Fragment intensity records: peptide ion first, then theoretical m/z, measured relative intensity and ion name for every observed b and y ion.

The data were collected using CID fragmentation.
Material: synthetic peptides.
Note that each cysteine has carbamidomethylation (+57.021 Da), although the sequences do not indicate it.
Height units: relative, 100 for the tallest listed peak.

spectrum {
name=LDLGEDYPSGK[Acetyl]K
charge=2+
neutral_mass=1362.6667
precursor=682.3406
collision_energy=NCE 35
Mass | norm. int. | annotation
---: | ---: | ---:
229.118 | 4 | b2+
317.218 | 4 | y2+
342.202 | 7 | b3+
374.240 | 8 | y3+
399.224 | 6 | b4+
418.711 | 2 | y7++
461.272 | 8 | y4+
483.232 | 3 | y8++
511.743 | 13 | y9++
528.266 | 19 | b5+
558.325 | 94 | y5+
568.285 | 100 | y10++
609.288 | 9 | b11++
625.799 | 23 | y11++
643.293 | 28 | b6+
721.388 | 32 | y6+
806.357 | 35 | b7+
836.415 | 47 | y7+
903.409 | 5 | b8+
965.457 | 17 | y8+
990.441 | 5 | b9+
1022.479 | 45 | y9+
1047.463 | 3 | b10+
1135.563 | 10 | y10+
1217.568 | 19 | b11+
1250.590 | 3 | y11+
}

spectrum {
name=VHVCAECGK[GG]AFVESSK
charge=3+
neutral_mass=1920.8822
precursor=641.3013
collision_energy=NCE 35
Mass | norm. int. | annotation
---: | ---: | ---:
225.613 | 1 | y4++
234.145 | 3 | y2+
237.135 | 36 | b2+
321.177 | 15 | y3+
336.203 | 19 | b3+
348.682 | 5 | y6++
428.676 | 3 | b7++
450.219 | 21 | y4+
457.186 | 1 | b8++
496.234 | 8 | b4+
505.269 | 14 | y8++
533.780 | 10 | y9++
549.288 | 32 | y5+
567.271 | 15 | b5+
578.255 | 26 | b9++
613.774 | 33 | b10++
678.317 | 10 | y11++
687.308 | 13 | b11++
696.356 | 96 | y6+
713.835 | 12 | y12++
736.842 | 15 | b12++
767.393 | 76 | y7+
793.851 | 30 | y13++
801.364 | 13 | b13++
843.385 | 100 | y14++
844.880 | 6 | b14++
856.344 | 18 | b7+
888.396 | 7 | b15++
911.914 | 3 | y15++
913.365 | 9 | b8+
1009.531 | 4 | y8+
1066.553 | 10 | y9+
1226.541 | 5 | b10+
1355.626 | 2 | y11+
1426.663 | 1 | y12+
}

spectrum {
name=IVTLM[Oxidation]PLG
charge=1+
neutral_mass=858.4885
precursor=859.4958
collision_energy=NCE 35
Mass | norm. int. | annotation
---: | ---: | ---:
286.176 | 4 | y3+
314.207 | 1 | b3+
427.292 | 3 | b4+
433.212 | 23 | y4+
546.296 | 26 | y5+
574.327 | 100 | b5+
647.343 | 11 | y6+
671.380 | 6 | b6+
746.412 | 1 | y7+
784.464 | 41 | b7+
}

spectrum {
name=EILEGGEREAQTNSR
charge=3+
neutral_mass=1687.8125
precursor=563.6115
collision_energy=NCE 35
Mass | norm. int. | annotation
---: | ---: | ---:
243.134 | 13 | b2+
262.151 | 1 | y2+
303.154 | 2 | y5++
338.672 | 15 | y6++
356.218 | 1 | b3+
376.194 | 3 | y3+
477.242 | 18 | y4+
481.244 | 6 | y8++
485.261 | 2 | b4+
542.282 | 2 | b5+
545.765 | 11 | y9++
574.276 | 11 | y10++
602.787 | 100 | y11++
605.300 | 14 | y5+
606.796 | 5 | b11++
667.308 | 28 | y12++
676.337 | 2 | y6+
723.850 | 35 | y13++
728.346 | 1 | b7+
}

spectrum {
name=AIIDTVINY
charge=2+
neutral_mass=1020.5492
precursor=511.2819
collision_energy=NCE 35
Mass | norm. int. | annotation
---: | ---: | ---:
182.081 | 68 | y1+
185.128 | 10 | b2+
296.124 | 48 | y2+
298.213 | 6 | b3+
409.208 | 40 | y3+
413.239 | 9 | b4+
609.324 | 7 | y5+
613.356 | 48 | b6+
724.351 | 12 | y6+
726.440 | 59 | b7+
837.435 | 21 | y7+
840.483 | 100 | b8+
}

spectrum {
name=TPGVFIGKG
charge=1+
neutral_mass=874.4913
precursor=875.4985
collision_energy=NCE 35
Mass | norm. int. | annotation
---: | ---: | ---:
261.156 | 2 | y3+
355.198 | 4 | b4+
374.240 | 9 | y4+
502.266 | 17 | b5+
521.308 | 28 | y5+
615.350 | 50 | b6+
620.377 | 7 | y6+
672.372 | 17 | b7+
677.398 | 80 | y7+
774.451 | 8 | y8+
800.466 | 100 | b8+
}

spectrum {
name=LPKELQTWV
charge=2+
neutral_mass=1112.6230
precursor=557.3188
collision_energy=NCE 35
Mass | norm. int. | annotation
---: | ---: | ---:
211.144 | 4 | b2+
304.166 | 19 | y2+
339.239 | 9 | b3+
355.216 | 1 | b6++
405.213 | 13 | y3+
405.740 | 3 | b7++
468.282 | 14 | b4+
498.779 | 100 | b8++
500.777 | 60 | y8++
533.272 | 10 | y4+
581.366 | 19 | b5+
646.356 | 1 | y5+
709.424 | 48 | b6+
775.398 | 5 | y6+
810.472 | 45 | b7+
903.493 | 13 | y7+
996.551 | 9 | b8+
1000.546 | 8 | y8+
}

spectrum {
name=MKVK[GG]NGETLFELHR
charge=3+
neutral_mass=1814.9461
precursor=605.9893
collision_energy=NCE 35
Mass | norm. int. | annotation
---: | ---: | ---:
175.119 | 3 | y1+
213.135 | 1 | y3++
260.143 | 8 | b2+
277.656 | 4 | y4++
301.178 | 2 | b4++
312.178 | 12 | y2+
351.190 | 16 | y5++
358.200 | 1 | b5++
359.211 | 6 | b3+
407.732 | 9 | y6++
425.262 | 27 | y3+
451.232 | 4 | b7++
458.256 | 14 | y7++
501.755 | 10 | b8++
522.777 | 3 | y8++
551.288 | 5 | y9++
554.305 | 50 | y4+
558.297 | 24 | b9++
631.832 | 6 | b10++
696.353 | 11 | b11++
701.373 | 100 | y5+
715.392 | 5 | b5+
729.378 | 19 | y11++
752.895 | 9 | b12++
772.413 | 3 | b6+
778.913 | 30 | y12++
814.457 | 20 | y6+
821.424 | 10 | b13++
842.960 | 6 | y13++
901.456 | 12 | b7+
915.505 | 14 | y7+
1002.504 | 6 | b8+
1101.569 | 1 | y9+
1115.588 | 6 | b9+
1215.612 | 1 | y10+
}

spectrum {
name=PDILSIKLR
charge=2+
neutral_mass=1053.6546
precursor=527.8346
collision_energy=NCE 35
Mass | norm. int. | annotation
---: | ---: | ---:
175.119 | 6 | y1+
213.087 | 38 | b2+
288.203 | 11 | y2+
308.711 | 4 | y5++
326.171 | 45 | b3+
365.253 | 4 | y6++
416.298 | 22 | y3+
421.795 | 100 | y7++
439.255 | 16 | b4+
440.779 | 5 | b8++
479.308 | 16 | y8++
616.414 | 90 | y5+
639.371 | 3 | b6+
729.498 | 59 | y6+
767.466 | 3 | b7+
842.582 | 27 | y7+
880.550 | 7 | b8+
957.609 | 10 | y8+
}

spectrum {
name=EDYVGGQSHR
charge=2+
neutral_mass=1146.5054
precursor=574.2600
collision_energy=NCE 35
Mass | norm. int. | annotation
---: | ---: | ---:
175.119 | 4 | y1+
245.077 | 6 | b2+
312.178 | 5 | y2+
321.159 | 8 | y6++
370.694 | 6 | y7++
399.210 | 9 | y3+
408.140 | 28 | b3+
452.225 | 52 | y8++
487.204 | 4 | b9++
507.209 | 9 | b4+
509.739 | 16 | y9++
527.268 | 6 | y4+
584.290 | 15 | y5+
641.311 | 100 | y6+
740.380 | 22 | y7+
749.310 | 3 | b7+
836.342 | 1 | b8+
903.443 | 7 | y8+
973.401 | 5 | b9+
1018.470 | 2 | y9+
}

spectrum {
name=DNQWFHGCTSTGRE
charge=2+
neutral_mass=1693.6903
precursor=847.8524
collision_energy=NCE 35
Mass | norm. int. | annotation
---: | ---: | ---:
304.162 | 2 | y2+
358.136 | 10 | b3+
361.183 | 4 | y3+
443.186 | 1 | b7++
462.231 | 6 | y4+
502.714 | 11 | y9++
544.215 | 16 | b4+
549.263 | 10 | y5+
576.249 | 5 | y10++
650.310 | 13 | y6+
669.288 | 17 | y11++
691.283 | 11 | b5+
696.275 | 1 | b12++
733.318 | 11 | y12++
774.326 | 17 | b13++
790.339 | 95 | y13++
810.341 | 19 | y7+
828.342 | 23 | b6+
867.362 | 99 | y8+
885.364 | 7 | b7+
1004.421 | 100 | y9+
1045.395 | 7 | b8+
1146.442 | 4 | b9+
1151.490 | 55 | y10+
1233.474 | 2 | b10+
1334.522 | 2 | b11+
1337.569 | 17 | y11+
}

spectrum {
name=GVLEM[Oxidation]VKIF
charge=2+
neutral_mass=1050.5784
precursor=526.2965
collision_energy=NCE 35
Mass | norm. int. | annotation
---: | ---: | ---:
166.086 | 26 | y1+
270.181 | 4 | b3+
279.170 | 35 | y2+
387.215 | 7 | b7++
391.709 | 2 | y6++
399.224 | 4 | b4+
407.265 | 11 | y3+
443.757 | 26 | b8++
448.252 | 36 | y7++
497.786 | 6 | y8++
506.334 | 5 | y4+
546.259 | 3 | b5+
645.328 | 18 | b6+
653.369 | 6 | y5+
773.423 | 56 | b7+
782.412 | 10 | y6+
886.507 | 100 | b8+
895.496 | 6 | y7+
}

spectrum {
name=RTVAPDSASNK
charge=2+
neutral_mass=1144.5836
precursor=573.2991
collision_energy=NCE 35
Mass | norm. int. | annotation
---: | ---: | ---:
261.156 | 12 | y2+
311.146 | 2 | y6++
348.188 | 17 | y3+
357.224 | 9 | b3+
359.672 | 2 | y7++
364.190 | 5 | b7++
395.190 | 1 | y8++
399.709 | 2 | b8++
419.225 | 3 | y4+
428.262 | 43 | b4+
443.225 | 4 | b9++
444.725 | 1 | y9++
495.249 | 33 | y10++
500.246 | 6 | b10++
506.257 | 84 | y5+
525.314 | 11 | b5+
621.284 | 1 | y6+
640.341 | 100 | b6+
718.337 | 17 | y7+
727.373 | 15 | b7+
789.374 | 4 | y8+
798.410 | 35 | b8+
885.442 | 31 | b9+
989.490 | 8 | y10+
999.485 | 27 | b10+
}